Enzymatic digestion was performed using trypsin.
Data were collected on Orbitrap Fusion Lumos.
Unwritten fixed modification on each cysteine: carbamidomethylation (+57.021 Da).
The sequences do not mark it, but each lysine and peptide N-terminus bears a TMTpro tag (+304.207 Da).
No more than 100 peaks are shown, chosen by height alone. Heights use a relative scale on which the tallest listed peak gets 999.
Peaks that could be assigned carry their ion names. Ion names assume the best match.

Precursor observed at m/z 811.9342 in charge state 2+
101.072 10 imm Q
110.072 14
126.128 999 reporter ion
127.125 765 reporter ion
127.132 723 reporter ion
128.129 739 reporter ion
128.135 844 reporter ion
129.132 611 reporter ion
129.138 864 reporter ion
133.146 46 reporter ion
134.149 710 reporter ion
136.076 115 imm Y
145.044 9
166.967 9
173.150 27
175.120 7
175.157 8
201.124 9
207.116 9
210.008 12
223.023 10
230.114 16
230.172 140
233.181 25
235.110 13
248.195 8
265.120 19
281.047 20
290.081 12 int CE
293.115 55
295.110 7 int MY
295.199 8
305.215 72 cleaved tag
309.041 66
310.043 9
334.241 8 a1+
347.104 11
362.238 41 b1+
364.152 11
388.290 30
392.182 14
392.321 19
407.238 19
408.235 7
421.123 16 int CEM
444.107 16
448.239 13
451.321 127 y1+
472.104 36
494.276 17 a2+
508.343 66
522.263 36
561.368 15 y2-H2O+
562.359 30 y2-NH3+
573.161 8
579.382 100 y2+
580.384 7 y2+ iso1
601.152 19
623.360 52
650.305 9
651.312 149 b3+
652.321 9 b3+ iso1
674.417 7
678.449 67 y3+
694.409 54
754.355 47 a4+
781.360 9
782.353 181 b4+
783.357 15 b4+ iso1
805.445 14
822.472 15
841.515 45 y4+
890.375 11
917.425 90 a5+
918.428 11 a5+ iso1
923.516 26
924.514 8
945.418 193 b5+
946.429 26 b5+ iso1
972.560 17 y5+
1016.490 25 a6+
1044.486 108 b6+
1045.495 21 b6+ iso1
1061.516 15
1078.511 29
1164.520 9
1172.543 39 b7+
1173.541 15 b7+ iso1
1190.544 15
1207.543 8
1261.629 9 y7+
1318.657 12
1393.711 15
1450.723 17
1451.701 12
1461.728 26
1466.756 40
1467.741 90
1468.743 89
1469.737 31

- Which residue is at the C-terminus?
  Lysine, symbol K.

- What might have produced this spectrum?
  {"GCEMYVQK": "99%"}

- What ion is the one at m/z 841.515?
  Identity of m/z 841.515: y4+ - the last 4 residues (YVQK), charge 1+.